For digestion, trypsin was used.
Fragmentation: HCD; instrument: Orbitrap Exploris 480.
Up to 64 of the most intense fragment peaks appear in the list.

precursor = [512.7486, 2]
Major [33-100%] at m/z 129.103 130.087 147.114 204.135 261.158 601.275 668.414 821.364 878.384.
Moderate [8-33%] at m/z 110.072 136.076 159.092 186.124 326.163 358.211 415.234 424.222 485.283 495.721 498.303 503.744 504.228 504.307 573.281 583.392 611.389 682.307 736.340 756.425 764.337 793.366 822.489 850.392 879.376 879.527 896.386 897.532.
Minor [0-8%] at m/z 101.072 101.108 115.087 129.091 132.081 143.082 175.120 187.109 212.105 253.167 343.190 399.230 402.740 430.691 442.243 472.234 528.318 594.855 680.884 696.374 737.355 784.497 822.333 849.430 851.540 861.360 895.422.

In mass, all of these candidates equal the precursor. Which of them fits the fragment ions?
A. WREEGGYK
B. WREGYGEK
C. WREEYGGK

Answer: C
b and y ions matched: 7 for A, 5 for B and 11 for C.

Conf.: 99%
Fragment ions: y1-H2O (129.103), b7 (878.384), y1 (147.114), y1-NH3 (130.087), b6 (821.364), y2 (204.135), b4 (601.275), y3 (261.158), b5 (764.337), a7 (850.392), y4 (424.222), y2-H2O (186.124), precursor-H2O++ (503.744), imm Y (136.076), a6 (793.366), a5 (736.340), a4 (573.281), imm W (159.092), y6 (682.307), b2-NH3 (326.163), imm K (101.108), b3 (472.234), y2-NH3 (187.109), b7-NH3 (861.360), b2 (343.190), b7-H2O++ (430.691)
Likely co-fragmented peptide: IREVIGPGGK [z=2] - y4 (358.211), y5 (415.234), b4 (498.303), y6 (528.318), b5 (611.389), b6 (668.414), y8 (756.425), b8 (822.489)